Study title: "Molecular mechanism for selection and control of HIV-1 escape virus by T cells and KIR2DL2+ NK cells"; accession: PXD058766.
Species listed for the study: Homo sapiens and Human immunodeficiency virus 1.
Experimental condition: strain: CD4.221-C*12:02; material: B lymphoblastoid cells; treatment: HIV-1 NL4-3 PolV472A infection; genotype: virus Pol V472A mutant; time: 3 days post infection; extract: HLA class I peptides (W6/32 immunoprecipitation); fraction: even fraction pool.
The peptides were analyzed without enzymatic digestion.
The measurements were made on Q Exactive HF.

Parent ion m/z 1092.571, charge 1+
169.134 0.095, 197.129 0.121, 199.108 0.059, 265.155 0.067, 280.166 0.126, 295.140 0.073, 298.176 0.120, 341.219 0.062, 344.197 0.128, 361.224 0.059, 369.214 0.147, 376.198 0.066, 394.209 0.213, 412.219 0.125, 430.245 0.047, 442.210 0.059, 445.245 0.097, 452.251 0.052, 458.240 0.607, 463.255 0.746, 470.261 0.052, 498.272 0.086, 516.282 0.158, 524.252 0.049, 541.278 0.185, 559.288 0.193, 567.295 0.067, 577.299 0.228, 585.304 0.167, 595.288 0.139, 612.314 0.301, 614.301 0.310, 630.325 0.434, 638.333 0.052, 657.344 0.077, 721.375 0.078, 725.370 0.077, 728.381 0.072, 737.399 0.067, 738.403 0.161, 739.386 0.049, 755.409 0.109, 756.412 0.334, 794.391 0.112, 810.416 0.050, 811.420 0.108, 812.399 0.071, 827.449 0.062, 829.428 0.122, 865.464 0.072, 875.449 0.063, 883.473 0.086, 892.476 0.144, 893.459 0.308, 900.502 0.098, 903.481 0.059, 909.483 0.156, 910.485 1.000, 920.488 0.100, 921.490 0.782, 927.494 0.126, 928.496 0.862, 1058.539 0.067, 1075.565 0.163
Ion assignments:
y2 +VF	265.155
y4 +PT	463.255
y5 +N	577.299
y8 +PVF	920.488
b4	369.214
b5 +F	516.282
b6 +N	630.325
b9 +PTV	927.494
y4-H2O	445.245
y5-H2O	559.288
b5-H2O	498.272
b6-H2O	612.314
b8-H2O	810.416
b9-H2O	909.483
a4	341.219
TPV-H2O internal	280.166
TPV internal	298.176
PVF internal	344.197
NPTV internal	412.219
PVFN internal	458.240
Putative IDs:
1) ATPVFNPTVF, 0.99
PTMs: none; Chemical formula: C53H77N11O14; Calculated mass: 1091.5651 Da; Matched intensity: 36%; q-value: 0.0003; Measured neutral mass: 1091.564 Da; Residues whose order the peaks leave open: A1-T2, P3-V4, P7-T8